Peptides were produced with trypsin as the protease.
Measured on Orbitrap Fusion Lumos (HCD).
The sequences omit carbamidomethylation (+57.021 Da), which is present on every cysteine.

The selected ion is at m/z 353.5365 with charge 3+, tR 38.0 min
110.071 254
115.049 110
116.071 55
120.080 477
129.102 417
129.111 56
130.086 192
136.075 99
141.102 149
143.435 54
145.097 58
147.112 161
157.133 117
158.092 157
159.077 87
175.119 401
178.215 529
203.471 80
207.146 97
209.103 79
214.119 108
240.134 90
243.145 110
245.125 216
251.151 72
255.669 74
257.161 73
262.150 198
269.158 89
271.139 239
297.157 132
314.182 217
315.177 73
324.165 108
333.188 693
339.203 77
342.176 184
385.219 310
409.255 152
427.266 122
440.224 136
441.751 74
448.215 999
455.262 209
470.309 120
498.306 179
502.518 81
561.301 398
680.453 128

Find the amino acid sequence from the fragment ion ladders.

Neutral precursor mass: 1057.588 Da, from m/z 353.5365 at charge 3+.

Take water plus a proton (19.018) as the start and read the y series from the C-terminus:
y1 175.119: +156.101 = R
y2 262.150: +87.031 = S
y3 333.188: +71.038 = A
y4 448.215: +115.027 = D
y5 561.301: +113.086 = L/I
MH+ exceeds the last y ion by 497.29, corresponding to a gap that this step does not resolve

b series read N-terminus first; origin at a proton (1.007):
b 314.182: +313.175 = a gap that this step does not resolve
b 385.219: +71.037 = A
b 498.306: +113.087 = L/I

That gives {313.175}ALLDASR; these steps do not settle the rest. L = Leu or Ile.

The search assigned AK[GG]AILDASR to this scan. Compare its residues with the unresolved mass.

313.175 = AK[GG] (calculated 313.175)
The whole peptide comes to 1057.588 Da, against 1057.588 measured.

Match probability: 0.99
Marked peaks: 175.119 y1 | 262.150 y2 | 333.188 y3 | 448.215 y4 | 561.301 y5 | 314.182 b2 | 385.219 b3 | 498.306 b4 | 158.092 y1-NH3 | 245.125 y2-NH3 | 315.177 y3-H2O | 297.157 b2-NH3 | 470.309 a4 | 159.077 int AS | 427.266 int K[GG]AI